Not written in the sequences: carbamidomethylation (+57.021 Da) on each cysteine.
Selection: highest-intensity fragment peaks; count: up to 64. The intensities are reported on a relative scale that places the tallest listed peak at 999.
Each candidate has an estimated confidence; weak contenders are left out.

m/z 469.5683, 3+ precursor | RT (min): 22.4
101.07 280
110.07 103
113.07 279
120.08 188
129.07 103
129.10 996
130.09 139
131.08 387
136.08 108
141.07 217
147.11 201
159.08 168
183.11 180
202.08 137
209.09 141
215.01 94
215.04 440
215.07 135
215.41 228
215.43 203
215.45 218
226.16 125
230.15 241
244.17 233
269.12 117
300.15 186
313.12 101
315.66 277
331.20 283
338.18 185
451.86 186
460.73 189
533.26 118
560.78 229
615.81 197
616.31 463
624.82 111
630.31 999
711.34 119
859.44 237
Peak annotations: y1 +K = 147.11 | y2 +P = 244.17 | y3 +S = 331.20 | y5 +SD = 533.26 | y6 +P = 630.31 | y6 2+ = 315.66 | y8 +TK = 859.44 | y10 2+ +NF = 560.78 | y11 2+ +Q = 624.82 | b2 +GT = 159.08 | y1-H2O = 129.10 | y1-NH3 = 130.09 | y2-H2O = 226.16 | y11-H2O 2+ = 615.81 | y11-NH3 2+ = 616.31 | b2-H2O = 141.07 | b3-H2O = 269.12 | a2 = 131.08 | internal TK = 230.15 | Imm-Q = 101.07 | Imm-F = 120.08
Putative IDs:
- GTQNFTKPSDSPK	99%
Modifications: none | Molecular formula: C60H95N17O22 | Precursor error: -0.5 ppm | Intensity explained: 65% | Bonds covered: 8 of 12 | Protein match: Synaptonemal complex protein ZIP1 (ZIP1, P31111) | Protein positions: 753-765 | Protein's organism: Saccharomyces cerevisiae | Neutral mass: 1405.683 Da

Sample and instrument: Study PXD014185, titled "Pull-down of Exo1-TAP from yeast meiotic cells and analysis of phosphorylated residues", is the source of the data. The sample was obtained from Saccharomyces cerevisiae. Proteins were digested with trypsin. For these measurements the instrument was Q Exactive HF-X and fragmentation was done by HCD.